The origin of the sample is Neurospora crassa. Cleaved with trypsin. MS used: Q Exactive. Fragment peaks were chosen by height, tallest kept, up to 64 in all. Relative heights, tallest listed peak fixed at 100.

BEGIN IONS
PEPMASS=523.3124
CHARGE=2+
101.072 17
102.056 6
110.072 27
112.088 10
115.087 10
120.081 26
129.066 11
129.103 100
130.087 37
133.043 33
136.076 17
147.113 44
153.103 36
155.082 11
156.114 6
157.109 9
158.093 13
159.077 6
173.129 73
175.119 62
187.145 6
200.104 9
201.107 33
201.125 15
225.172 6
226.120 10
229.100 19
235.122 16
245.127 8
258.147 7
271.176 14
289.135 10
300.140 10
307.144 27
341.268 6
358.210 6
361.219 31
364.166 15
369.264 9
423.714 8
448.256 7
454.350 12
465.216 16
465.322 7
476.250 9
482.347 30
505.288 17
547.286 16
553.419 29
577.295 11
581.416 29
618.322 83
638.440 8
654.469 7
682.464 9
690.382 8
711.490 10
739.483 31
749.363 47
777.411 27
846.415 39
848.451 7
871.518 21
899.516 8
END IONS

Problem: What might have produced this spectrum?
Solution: {"RIVLVTGC(+57.02)K": "99%"}

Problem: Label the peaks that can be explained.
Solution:
* 129.103 = y1-H2O
* 147.113 = y1
* 130.087 = y1-NH3
* 133.043 = imm C(cam)
* 739.483 = b7
* 482.347 = b4
* 553.419 = a5
* 581.416 = b5
* 307.144 = y2
* 871.518 = y8-H2O
* 465.216 = y4
* 364.166 = y3
* 454.350 = a4
* 112.088 = imm R-NH3
* 711.490 = a7
* 289.135 = y2-H2O
* 682.464 = b6
* 369.264 = b3
* 899.516 = b8
* 465.322 = b4-NH3
* 654.469 = a6
* 258.147 = internal VTG
* 341.268 = a3